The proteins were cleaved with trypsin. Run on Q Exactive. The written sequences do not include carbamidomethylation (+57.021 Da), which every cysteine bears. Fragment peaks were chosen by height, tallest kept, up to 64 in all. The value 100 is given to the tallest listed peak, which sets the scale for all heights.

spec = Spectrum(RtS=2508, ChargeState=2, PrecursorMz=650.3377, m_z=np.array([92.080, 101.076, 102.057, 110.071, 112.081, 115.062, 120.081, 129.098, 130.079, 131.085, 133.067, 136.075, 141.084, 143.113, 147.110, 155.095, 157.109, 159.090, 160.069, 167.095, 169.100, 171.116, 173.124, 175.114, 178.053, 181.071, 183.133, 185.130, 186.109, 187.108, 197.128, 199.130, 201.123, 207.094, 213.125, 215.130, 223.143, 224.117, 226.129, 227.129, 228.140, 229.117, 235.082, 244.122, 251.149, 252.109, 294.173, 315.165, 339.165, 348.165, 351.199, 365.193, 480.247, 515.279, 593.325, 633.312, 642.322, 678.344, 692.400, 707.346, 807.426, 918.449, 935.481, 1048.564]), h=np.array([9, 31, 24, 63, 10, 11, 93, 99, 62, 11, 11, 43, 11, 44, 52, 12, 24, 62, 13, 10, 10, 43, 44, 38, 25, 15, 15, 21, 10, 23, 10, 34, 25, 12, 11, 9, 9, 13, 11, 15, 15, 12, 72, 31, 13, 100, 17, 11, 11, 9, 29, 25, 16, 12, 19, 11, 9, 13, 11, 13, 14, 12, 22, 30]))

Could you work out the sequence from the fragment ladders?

From precursor m/z 650.3377 and charge 2+, the neutral mass comes to 1298.661 Da.

y-ion series, C-terminus onward, starting at 19.018 (water plus a proton):
y1 147.110: +128.092 = K
y3 351.199: +204.089 = possibly F + G (order not shown)
y4 480.247: +129.048 = E
y5 593.325: +113.078 = L/I
y6 692.400: +99.075 = V
y7 807.426: +115.026 = D
y8 935.481: +128.055 = Q
y9 1048.564: +113.083 = L/I
What remains between the final y ion and the whole peptide (MH+)? 251.10 = possibly H + N (order not shown)

With a proton (1.007) as the starting point, the b ladder from the N-terminus reads:
b2 252.109: +251.102 = possibly H + N (order not shown)
b3 365.193: +113.084 = L/I
b? 707.346: +342.153 = residues not identified by this step

Together the steps give (251.102 Da)LQDVLE(204.089 Da)K, with each open stretch written as its mass. Leu and Ile weigh the same, so both are written L.

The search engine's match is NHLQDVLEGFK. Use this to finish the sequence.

- NH: calculated 251.102, observed 251.102
- GF: calculated 204.090, observed 204.089
Its calculated mass is 1298.662 Da, and the precursor gives 1298.661.

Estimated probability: 99%
Fragment assignments:
- 110.07: imm(H)
- 120.08: imm(F)
- 147.11: y1
- 224.12: a2
- 235.08: b2-NH3
- 252.11: b2
- 348.17: b3-NH3
- 351.20: y3
- 365.19: b3
- 480.25: y4
- 593.33: y5
- 692.40: y6
- 707.35: b6
- 807.43: y7
- 918.45: y8-NH3
- 935.48: y8
- 1048.56: y9